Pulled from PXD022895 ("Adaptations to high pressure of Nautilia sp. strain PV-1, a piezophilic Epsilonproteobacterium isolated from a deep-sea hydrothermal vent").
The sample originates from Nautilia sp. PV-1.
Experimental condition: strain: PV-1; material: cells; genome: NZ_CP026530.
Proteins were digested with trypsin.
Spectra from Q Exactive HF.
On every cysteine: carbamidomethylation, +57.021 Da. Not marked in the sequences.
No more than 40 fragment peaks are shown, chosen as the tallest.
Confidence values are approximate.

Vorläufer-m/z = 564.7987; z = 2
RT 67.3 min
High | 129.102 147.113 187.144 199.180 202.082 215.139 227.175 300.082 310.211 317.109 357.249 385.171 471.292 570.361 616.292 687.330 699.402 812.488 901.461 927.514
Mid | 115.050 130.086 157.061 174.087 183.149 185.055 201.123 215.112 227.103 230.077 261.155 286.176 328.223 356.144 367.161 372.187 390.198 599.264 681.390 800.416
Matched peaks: y(1) (147.11) | y(3) (357.25) | y(4) (471.29) | y(5) (570.36) | y(6) (699.40) | y(7) (812.49) | y(8) (927.51) | b(2) (202.08) | b(3) (317.11) | y(1)-H2O (129.10) | y(1)-NH3 (130.09) | y(6)-H2O (681.39) | b(2)-NH3 (185.06) | b(3)-NH3 (300.08) | a(2) (174.09)
Candidates, best first:
- SNDLEVNPIK [99%]
Mods: none | Molecular formula: C48H81N13O18 | Theoretical neutral mass: 1127.5823 Da | Precursor error: +0.5 ppm | Matched intensity: 41% | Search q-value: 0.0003 | From protein: Large ribosomal subunit assembly factor BipA (typA, B9L646) | Protein positions: 527-536 | Precursor neutral mass: 1127.583 Da | Order not shown by the fragments: S1-N2, P8-I9